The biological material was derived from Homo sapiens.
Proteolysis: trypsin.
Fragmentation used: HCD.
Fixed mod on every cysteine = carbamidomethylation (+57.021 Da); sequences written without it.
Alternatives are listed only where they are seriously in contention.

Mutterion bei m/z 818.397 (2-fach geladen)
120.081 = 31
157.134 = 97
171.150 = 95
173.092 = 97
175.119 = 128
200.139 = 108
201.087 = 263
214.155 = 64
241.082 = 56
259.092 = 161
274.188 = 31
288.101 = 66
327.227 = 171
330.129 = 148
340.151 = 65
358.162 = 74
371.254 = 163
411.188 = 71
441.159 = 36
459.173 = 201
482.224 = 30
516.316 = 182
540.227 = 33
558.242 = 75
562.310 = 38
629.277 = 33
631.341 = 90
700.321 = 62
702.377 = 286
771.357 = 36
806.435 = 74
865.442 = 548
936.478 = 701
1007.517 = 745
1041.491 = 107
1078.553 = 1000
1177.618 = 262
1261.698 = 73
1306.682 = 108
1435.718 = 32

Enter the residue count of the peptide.
It has 15 residues.

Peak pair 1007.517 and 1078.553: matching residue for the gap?
They sit 71.036 apart, and that matches alanine (A) (residue mass 71.037).

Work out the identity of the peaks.
y1 +R (175.119); y2 +V (274.188); y4 +EL (516.316); y5 +D (631.341); y6 +A (702.377); y7 +Y (865.442); y8 +A (936.478); y9 +A (1007.517); y10 +A (1078.553); y11 +V (1177.618); y13 +EE (1435.718); b2 +AE (201.087); b3 +E (330.129); b4 +E (459.173); b5 +V (558.242); b6 +A (629.277); b7 +A (700.321); b8 +A (771.357); b4-18 (441.159); b5-18 (540.227); a2 (173.092); int. EE-18 (241.082); int. EE (259.092); int. EEV-18 (340.151); int. EEV (358.162)

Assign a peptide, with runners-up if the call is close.
AEEEVAAAYADELVR - near certain, 99%

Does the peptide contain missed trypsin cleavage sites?
Missed sites: 0.

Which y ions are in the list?
y1, y2, y4, y5, y6, y7, y8, y9, y10, y11 and y13.

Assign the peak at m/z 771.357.
The signal at m/z 771.357 corresponds to b8, namely the first 8 residues (AEEEVAAA), charge 1+.

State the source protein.
E3 ubiquitin-protein ligase RNF216 (RNF216, Q9NWF9), residues 590 to 604.